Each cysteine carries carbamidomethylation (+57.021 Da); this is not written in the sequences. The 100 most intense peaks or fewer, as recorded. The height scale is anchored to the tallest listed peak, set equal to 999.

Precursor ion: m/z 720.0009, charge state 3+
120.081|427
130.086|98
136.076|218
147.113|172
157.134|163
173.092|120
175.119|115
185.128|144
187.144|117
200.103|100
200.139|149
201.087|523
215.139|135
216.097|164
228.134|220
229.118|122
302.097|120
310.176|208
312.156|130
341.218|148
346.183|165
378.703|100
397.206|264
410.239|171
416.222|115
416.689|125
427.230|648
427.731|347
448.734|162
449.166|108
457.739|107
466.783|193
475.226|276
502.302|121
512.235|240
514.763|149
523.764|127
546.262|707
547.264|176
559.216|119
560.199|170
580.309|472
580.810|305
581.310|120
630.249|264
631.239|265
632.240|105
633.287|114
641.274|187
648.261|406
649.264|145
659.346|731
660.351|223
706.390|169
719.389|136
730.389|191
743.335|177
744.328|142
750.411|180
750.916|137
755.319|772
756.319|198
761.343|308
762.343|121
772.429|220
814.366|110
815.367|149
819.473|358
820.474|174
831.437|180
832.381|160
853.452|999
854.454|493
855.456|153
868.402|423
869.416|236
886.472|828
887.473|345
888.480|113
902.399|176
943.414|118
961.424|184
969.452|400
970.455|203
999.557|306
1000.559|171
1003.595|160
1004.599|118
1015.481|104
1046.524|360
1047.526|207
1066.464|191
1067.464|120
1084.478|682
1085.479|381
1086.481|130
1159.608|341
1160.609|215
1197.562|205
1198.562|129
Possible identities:
1. QAFDDAIAELDTLNEDSYK, very strong
Modifications: none
Molecular formula: C93H140N22O37
Share of listed intensity explained: 36%
Bonds covered: 14 of 18
Source protein: 14-3-3 protein eta (YWHAH, Q04917)
Protein's organism: Homo sapiens
Observed mass: 2156.981 Da
Residues whose order the peaks leave open: Q1-A2, F3-A6
Marked peaks: y(1) = 147.113 | y(2) = 310.176 | y(3) = 397.206 | y(4) = 512.235 | y(5) = 641.274 | y(6) = 755.319 | y(7) = 868.402 | y(8) = 969.452 | y(9) = 1084.478 | y(10) = 1197.562 | b(2) = 200.103 | b(6) = 648.261 | b(7) = 761.343 | b(8) = 832.381 | b(9) = 961.424 | y(1)-NH3 = 130.086 | y(9)-H2O = 1066.464 | b(5)-H2O = 559.216 | b(5)-NH3 = 560.199 | b(6)-H2O = 630.249 | b(6)-NH3 = 631.239 | b(7)-H2O = 743.335 | b(8)-H2O = 814.366 | b(9)-H2O = 943.414 | internal-DDA = 302.097 | internal-AFDD = 449.166 | F immonium = 120.081 | Y immonium = 136.076 | b(6)-NH3 13C = 632.240 | b(6) 13C = 649.264 | y(6) 13C = 756.319 | b(7) 13C = 762.343 | y(8) 13C = 970.455 | y(9)-H2O 13C = 1067.464 | y(9) 13C = 1085.479 | y(9) 13C2 = 1086.481 | y(10) 13C = 1198.562
Another precursor seems to contribute: ERFSPLTTNLINLLAENGR [z=3] - y(1) = 175.119 | y(3) = 346.183 | y(4) = 475.226 | y(5) = 546.262 | y(6) = 659.346 | b(6) = 730.389 | y(7) = 772.429 | b(7) = 831.437 | y(8) = 886.472 | y(9) = 999.557 | b(9) = 1046.524 | b(10) = 1159.608

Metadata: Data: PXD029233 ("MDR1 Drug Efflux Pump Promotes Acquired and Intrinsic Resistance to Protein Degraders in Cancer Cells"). The sample was prepared from Homo sapiens. Recorded for this sample: strain: SUM159; material: cancer cells; resistance: MZ1-resistant; extract: total proteome. Digest: trypsin. Fragmentation used: HCD.